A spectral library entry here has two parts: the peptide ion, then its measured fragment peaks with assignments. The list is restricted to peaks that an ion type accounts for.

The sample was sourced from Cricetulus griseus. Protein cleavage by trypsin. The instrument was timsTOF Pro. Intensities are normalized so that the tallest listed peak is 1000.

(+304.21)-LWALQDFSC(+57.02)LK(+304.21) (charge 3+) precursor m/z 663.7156
[120.08:781] = imm. F / [159.09:343] = imm. W / [305.22:74] = whole tag
[390.30:50] = a1 / [418.30:167] = b1 / [451.32:357] = y1
[564.40:259] = y2 / [604.37:289] = b2 / [675.41:1000] = b3
[724.43:121] = y3 / [760.50:28] = a4 / [788.50:300] = b4
[811.46:177] = y4 / [958.54:26] = y5 / [1031.59:141] = b6
Estimated confidence: strong, 90%

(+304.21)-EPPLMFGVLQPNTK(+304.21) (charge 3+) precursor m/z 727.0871
[120.08:625] = imm. F / [195.11:66] = internal PP / [406.26:53] = a1
[434.26:293] = b1 / [437.25:27] = y5-H2O^2 / [451.32:119] = y1
[531.31:270] = b2 / [552.37:182] = y2 / [586.30:29] = internal PPLMF
[600.36:27] = a3 / [643.32:136] = internal PPLMFG / [649.38:75] = y3-NH3
[666.41:275] = y3 / [713.45:118] = a4 / [723.43:29] = b4-H2O
[741.44:1000] = b4 / [745.45:71] = y4-H2O / [746.43:69] = y4-NH3
[763.46:964] = y4 / [854.47:45] = b5-H2O / [872.49:860] = b5
[891.53:45] = y5 / [1076.58:222] = b7 / [1175.65:29] = b8
Estimated confidence: very strong, 99%